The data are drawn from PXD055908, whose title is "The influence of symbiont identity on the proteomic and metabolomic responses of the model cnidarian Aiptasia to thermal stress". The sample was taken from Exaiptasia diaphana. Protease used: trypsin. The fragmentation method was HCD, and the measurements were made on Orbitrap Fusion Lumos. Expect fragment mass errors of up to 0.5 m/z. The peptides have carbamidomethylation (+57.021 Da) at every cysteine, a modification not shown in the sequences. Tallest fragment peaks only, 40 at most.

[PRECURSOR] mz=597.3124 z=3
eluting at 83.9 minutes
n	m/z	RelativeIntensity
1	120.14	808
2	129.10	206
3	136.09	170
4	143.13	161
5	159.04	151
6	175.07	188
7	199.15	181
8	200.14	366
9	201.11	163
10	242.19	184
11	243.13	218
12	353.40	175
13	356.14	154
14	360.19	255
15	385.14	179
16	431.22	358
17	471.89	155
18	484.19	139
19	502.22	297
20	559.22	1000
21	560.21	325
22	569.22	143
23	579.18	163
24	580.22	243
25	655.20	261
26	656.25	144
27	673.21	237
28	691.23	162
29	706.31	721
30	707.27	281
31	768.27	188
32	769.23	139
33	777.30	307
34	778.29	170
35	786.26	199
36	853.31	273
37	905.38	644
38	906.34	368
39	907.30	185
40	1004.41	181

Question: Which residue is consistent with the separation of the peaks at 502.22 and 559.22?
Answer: Between the peaks lies a gap of 57.00, matching glycine (G), for which the residue mass is 57.02.

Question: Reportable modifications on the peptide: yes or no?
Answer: No, none to report.

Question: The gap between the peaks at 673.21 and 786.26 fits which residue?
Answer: The difference is 113.05, which corresponds to leucine or isoleucine (L/I), residue mass 113.08.

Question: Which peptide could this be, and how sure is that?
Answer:
1) ESTINQLVGAAFGAAGQR - high

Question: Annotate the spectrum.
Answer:
- 175.07: y(1) +R
- 360.19: y(3) +GQ
- 431.22: y(4) +A
- 502.22: y(5) +A
- 559.22: y(6) +G
- 706.31: y(7) +F
- 777.30: y(8) +A
- 905.38: y(10) +GA
- 1004.41: y(11) +V
- 673.21: b(6)
- 786.26: b(7) +L
- 471.89: b(9)^2 +VG
- 484.19: y(5)-H2O
- 655.20: b(6)-H2O
- 768.27: b(7)-H2O
- 120.14: imm(F)
- 560.21: y(6)+i
- 707.27: y(7)+i
- 778.29: y(8)+i
- 906.34: y(10)+i

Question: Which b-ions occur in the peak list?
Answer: b6, b7 and b9.

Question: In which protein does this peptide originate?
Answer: methylmalonate-semialdehyde dehydrogenase (CoA acylating) (A0A913X591), residues 287 to 304.